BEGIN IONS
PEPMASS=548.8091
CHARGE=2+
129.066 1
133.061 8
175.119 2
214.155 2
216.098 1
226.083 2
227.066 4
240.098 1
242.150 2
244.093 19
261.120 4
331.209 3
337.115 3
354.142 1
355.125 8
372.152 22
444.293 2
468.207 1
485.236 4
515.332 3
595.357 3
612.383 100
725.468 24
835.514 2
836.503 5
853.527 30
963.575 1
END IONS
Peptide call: DQQLPALGVR
Est. probability: 0.99
Modified residues: none; Calculated mass: 1095.6037 Da; Source protein: Cysteine--tRNA ligase, cytoplasmic (LOC113508287, A0A7E5X3M7); Protein positions: 602-611; Organism: Trichoplusia ni; Measured neutral mass: 1095.604 Da; Residues the ladder does not order: D1-Q2, G8-V9
Annotated peaks: y(1) +R (175.119); y(3) +GV (331.209); y(4) +L (444.293); y(5) +A (515.332); y(6) +P (612.383); y(7) +L (725.468); y(8) +Q (853.527); b(2) +DQ (244.093); b(3) +Q (372.152); b(4) +L (485.236); y(6)-NH3 (595.357); y(8)-NH3 (836.503); b(2)-H2O (226.083); b(2)-NH3 (227.066); b(3)-H2O (354.142); b(3)-NH3 (355.125); b(4)-NH3 (468.207); a(2) (216.098); internal-QL-CO (214.155); internal-QL (242.150)

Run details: Species listed for the study: Spodoptera frugiperda and Trichoplusia ni. Experimental condition: strain: High Five; material: cells; extract: tryptic peptides, high pH reversed-phase prefractionated; method: MaxQuant Andromeda peak list, HCD FTMS. Peptides were produced with trypsin as the protease. Fragment m/z values are singly charged equivalents where a charge could be assigned, and as recorded otherwise.